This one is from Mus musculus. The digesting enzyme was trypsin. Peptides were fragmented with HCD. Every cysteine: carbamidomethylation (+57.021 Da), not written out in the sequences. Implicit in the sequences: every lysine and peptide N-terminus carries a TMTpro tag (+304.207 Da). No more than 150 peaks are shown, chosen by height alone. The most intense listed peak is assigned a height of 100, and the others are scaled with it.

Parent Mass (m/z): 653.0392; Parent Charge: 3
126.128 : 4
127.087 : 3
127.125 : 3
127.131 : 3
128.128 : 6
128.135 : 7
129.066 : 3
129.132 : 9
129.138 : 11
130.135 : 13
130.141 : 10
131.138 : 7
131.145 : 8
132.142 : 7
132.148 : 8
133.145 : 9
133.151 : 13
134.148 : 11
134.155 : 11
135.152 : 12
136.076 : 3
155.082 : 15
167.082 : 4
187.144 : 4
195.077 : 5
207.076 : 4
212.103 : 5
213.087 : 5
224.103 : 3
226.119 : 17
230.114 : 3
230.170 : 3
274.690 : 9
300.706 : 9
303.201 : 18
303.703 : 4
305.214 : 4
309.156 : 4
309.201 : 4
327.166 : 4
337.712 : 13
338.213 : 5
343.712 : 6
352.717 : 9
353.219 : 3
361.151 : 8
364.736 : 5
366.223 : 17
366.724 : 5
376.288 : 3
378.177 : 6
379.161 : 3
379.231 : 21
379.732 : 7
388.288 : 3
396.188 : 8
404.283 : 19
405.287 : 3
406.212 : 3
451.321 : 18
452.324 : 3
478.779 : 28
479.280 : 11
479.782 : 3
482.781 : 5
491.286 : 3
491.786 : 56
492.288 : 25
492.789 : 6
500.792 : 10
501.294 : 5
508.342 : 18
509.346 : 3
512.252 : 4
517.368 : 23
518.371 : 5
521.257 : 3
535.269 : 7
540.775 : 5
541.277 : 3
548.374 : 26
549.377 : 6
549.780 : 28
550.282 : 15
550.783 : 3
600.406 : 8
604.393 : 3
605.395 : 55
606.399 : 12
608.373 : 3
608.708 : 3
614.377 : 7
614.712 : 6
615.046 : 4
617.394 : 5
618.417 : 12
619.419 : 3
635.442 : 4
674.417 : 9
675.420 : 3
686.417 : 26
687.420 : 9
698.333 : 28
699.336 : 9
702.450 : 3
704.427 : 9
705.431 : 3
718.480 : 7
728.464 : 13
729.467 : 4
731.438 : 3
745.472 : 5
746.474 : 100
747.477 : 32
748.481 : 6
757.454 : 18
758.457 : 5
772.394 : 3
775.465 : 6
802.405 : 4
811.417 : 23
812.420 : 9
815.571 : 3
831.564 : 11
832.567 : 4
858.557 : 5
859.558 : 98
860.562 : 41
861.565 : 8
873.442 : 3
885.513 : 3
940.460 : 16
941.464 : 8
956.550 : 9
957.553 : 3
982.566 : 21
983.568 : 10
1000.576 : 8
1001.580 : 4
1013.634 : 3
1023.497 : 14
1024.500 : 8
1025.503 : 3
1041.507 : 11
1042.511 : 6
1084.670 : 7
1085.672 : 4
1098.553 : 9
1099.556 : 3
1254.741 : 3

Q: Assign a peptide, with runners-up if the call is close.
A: VITQIPGATS(+79.97)PGK (firm, 99%)

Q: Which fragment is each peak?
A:
y1 +K 451.321
y2 +G 508.342
y3 +P 605.395
y3 2+ 303.201
y4 +S(+79.97) 772.394
y5 +T 873.442
y8 +PGA 1098.553
y8 2+ 549.780
b1 +V 404.283
b2 +I 517.368
b3 +T 618.417
b4 +Q 746.474
b5 +I 859.558
b7 +PG 1013.634
b8 +A 1084.670
y4-H3PO4 674.417
y4-H3PO4 2+ 337.712
y5-H3PO4 775.465
y8-H3PO4 1000.576
y8-H3PO4 2+ 500.792
y8-H2O 2+ 540.775
b3-H2O 600.406
b4-H2O 728.464
b10-H3PO4 1254.741
a1 376.288
a4 718.480
a5 831.564
internal PG-CO 127.087
internal GA 129.066
internal PG 155.082
internal TQ-H2O 212.103
internal PGA 226.119
internal TQ 230.114
internal PGAT 327.166
cleaved tag 305.214
tag reporter 126.128
tag reporter 127.125
tag reporter 127.131
tag reporter 128.128
tag reporter 128.135
tag reporter 129.132
tag reporter 129.138
tag reporter 130.135
tag reporter 130.141
tag reporter 131.138
tag reporter 131.145
tag reporter 132.142
tag reporter 132.148
tag reporter 133.145
tag reporter 133.151
tag reporter 134.148
tag reporter 134.155
tag reporter 135.152
y3 2+ isotope 303.703
y4-H3PO4 2+ isotope 338.213
b1 isotope 405.287
y1 isotope 452.324
y8-H3PO4 2+ isotope 501.294
y2 isotope 509.346
b2 isotope 518.371
y8-H2O 2+ isotope 541.277
y8 2+ isotope 550.282
y8 2+ 2nd isotope 550.783
y3 isotope 606.399
b3 isotope 619.419
y4-H3PO4 isotope 675.420
b4-H2O isotope 729.467
b4 isotope 747.477
b4 2nd isotope 748.481
a5 isotope 832.567
b5 isotope 860.562
b5 2nd isotope 861.565
y8-H3PO4 isotope 1001.580
b8 isotope 1085.672
y8 isotope 1099.556

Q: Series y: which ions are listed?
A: y1, y2, y3, y4, y5 and y8.

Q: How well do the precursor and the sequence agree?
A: The calculated m/z is 653.0387, so the error is +0.8 ppm.

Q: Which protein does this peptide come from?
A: G protein-regulated inducer of neurite outgrowth 1 (Gprin1, Q3UNH4), residues 567 to 579.